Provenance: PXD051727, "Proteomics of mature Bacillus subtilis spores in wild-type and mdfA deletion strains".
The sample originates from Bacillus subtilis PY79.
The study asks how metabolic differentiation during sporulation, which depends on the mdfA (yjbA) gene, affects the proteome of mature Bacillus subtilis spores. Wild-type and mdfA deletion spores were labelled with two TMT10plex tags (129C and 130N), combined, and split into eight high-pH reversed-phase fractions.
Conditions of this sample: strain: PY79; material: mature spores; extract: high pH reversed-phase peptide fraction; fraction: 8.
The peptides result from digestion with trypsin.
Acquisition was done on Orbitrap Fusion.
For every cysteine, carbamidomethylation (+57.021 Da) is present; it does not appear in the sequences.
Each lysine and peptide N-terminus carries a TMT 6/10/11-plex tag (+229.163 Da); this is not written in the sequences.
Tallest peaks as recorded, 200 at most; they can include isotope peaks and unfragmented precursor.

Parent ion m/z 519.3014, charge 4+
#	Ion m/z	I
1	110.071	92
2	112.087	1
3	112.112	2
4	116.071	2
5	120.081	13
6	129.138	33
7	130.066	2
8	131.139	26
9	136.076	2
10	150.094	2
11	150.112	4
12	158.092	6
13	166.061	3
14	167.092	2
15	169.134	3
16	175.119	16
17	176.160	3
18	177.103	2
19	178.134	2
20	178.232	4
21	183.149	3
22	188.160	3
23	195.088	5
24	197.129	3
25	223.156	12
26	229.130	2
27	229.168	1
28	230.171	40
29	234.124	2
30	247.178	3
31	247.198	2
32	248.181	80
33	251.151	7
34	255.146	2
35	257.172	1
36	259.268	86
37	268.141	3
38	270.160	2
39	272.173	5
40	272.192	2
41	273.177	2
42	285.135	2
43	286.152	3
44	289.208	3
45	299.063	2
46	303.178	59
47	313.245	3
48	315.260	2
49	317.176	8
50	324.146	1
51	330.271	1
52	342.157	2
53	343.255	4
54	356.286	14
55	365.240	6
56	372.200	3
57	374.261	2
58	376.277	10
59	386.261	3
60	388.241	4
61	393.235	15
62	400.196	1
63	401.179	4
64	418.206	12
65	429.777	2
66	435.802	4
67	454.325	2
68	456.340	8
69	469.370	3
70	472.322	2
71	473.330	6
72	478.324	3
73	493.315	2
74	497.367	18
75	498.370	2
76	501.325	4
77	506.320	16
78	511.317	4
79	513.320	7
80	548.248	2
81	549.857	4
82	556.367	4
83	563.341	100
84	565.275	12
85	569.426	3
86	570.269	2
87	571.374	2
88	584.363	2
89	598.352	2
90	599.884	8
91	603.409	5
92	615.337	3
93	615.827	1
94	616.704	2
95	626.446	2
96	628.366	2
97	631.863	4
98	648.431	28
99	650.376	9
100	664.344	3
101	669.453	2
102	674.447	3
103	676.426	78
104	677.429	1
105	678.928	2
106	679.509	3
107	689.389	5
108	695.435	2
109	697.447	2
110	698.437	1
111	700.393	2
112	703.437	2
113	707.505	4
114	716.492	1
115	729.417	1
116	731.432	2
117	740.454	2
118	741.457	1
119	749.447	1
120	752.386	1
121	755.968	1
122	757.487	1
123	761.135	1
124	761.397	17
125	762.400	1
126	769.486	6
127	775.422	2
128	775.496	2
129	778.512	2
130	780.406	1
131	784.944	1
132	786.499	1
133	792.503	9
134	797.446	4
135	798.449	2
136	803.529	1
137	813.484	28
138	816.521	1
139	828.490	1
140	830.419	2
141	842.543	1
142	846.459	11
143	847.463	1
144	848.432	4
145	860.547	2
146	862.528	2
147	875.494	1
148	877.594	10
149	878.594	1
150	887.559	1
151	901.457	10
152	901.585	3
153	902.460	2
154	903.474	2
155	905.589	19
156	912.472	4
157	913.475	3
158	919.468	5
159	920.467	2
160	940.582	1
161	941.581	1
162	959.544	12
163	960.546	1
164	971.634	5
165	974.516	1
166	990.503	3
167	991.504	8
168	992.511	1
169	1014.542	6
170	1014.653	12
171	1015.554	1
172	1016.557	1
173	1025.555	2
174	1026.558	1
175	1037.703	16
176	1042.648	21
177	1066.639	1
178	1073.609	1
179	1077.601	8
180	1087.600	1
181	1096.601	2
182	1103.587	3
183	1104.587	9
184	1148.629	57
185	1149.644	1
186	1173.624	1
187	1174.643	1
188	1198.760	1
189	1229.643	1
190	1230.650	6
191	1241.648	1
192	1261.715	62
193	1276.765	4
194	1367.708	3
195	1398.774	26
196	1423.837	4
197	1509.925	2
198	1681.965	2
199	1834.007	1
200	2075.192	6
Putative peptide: YLGIETLEINGIH[+15.9949]K
Est. probability: 25%
Observed mass: 2073.176 Da
Assigned peaks: b3 563.341 | imm H 110.071 | b4 676.426 | tag ion 230.171 | reporter 129.138 | a4 648.431 | y5 813.484 | y10 1398.774 | reporter 131.139 | b2 506.320 | b1 393.235 | y1 376.277 | a1 365.240 | y2-H2O 511.317 | a2 478.324 | y13 1681.965 | imm Y 136.076 | b4 isotope 677.429 | y12 2+ 784.944